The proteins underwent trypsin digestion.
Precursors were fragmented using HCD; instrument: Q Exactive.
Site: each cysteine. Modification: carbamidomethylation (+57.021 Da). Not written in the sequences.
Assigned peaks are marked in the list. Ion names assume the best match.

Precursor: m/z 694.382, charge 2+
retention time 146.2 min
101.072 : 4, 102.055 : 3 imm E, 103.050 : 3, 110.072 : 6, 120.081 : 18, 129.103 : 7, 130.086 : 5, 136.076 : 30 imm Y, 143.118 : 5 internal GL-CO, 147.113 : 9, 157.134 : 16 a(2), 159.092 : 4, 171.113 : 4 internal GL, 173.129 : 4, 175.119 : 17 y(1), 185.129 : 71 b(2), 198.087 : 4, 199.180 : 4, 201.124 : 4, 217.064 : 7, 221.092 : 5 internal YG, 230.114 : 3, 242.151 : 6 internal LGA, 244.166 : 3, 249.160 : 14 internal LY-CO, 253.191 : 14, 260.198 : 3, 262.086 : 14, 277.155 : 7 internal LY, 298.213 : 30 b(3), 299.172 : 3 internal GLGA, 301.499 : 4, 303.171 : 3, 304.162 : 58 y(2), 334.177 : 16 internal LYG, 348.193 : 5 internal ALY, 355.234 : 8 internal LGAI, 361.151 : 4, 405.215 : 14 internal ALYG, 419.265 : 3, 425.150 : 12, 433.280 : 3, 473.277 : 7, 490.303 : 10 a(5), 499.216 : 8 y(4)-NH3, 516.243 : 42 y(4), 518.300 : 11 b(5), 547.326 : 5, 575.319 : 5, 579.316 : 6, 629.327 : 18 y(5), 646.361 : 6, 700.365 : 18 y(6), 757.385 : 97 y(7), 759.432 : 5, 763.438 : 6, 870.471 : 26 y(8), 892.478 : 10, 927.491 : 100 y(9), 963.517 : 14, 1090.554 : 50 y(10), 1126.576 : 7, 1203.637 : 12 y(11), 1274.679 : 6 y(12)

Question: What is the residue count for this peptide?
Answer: Residue count: 13.

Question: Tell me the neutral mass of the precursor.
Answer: The expression (m/z − 1.00728) × 2 evaluates to 1386.749 Da.

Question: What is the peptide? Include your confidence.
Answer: IALYGLGAIPDER, very strong

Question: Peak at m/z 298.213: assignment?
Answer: m/z 298.213 is b(3): the first 3 residues (IAL), charge 1+.

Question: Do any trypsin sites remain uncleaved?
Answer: Missed sites: 0.

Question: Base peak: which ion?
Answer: m/z 927.491, ion y(9), the last 9 residues (GLGAIPDER), charge 1+.

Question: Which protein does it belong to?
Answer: Double-strand break repair protein MRE11 (MRE11, Q9IAM7, Gallus gallus), residues 176 to 188.